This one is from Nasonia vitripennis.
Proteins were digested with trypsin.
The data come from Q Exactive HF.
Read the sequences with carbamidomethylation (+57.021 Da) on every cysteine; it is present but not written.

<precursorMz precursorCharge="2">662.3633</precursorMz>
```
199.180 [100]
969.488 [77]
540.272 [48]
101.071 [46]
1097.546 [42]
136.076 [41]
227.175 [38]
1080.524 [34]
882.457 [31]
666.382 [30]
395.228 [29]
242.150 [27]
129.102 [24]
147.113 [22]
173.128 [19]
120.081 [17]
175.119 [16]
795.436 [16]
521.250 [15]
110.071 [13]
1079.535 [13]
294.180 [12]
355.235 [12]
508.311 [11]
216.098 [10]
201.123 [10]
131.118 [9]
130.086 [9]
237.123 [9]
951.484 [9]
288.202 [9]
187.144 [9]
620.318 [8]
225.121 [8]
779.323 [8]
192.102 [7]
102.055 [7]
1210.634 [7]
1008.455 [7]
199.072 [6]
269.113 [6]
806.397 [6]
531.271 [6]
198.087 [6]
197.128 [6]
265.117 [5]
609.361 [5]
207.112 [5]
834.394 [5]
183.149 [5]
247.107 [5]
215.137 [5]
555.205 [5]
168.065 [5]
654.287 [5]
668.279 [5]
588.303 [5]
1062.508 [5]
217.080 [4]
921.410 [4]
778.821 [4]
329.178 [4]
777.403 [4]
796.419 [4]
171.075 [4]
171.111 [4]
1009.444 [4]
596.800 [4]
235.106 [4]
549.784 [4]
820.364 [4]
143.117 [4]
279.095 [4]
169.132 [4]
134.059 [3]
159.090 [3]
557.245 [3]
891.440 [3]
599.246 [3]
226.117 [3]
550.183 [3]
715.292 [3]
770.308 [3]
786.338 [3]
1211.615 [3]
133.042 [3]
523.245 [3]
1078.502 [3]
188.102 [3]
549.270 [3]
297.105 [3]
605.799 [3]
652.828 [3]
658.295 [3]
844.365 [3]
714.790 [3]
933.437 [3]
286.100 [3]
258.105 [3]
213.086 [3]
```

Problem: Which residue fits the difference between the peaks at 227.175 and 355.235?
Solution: They sit 128.060 apart, and that matches glutamine (Q) (residue mass 128.059).

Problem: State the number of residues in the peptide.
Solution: Its length is 12 residues.

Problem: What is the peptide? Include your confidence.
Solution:
#1 ILQSSEGTITFK | 0.99

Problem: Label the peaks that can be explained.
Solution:
mz,ion
101.071,imm. Q
102.055,imm. E
120.081,imm. F
129.102,y1-H2O
130.086,y1-NH3
147.113,y1
187.144,TI-CO internal
188.102,QS-CO internal
197.128,TI-H2O internal
198.087,QS-H2O internal
199.072,SE-H2O internal
199.180,a2
215.137,TI internal
216.098,QS internal
217.080,SE internal
227.175,b2
242.150,LQ internal
294.180,y2
355.235,b3
395.228,y3
508.311,y4
540.272,y10-H2O 2+
609.361,y5
666.382,y6
882.457,y8
951.484,y9-H2O
969.488,y9
1079.535,y10-H2O
1080.524,y10-NH3
1097.546,y10
1210.634,y11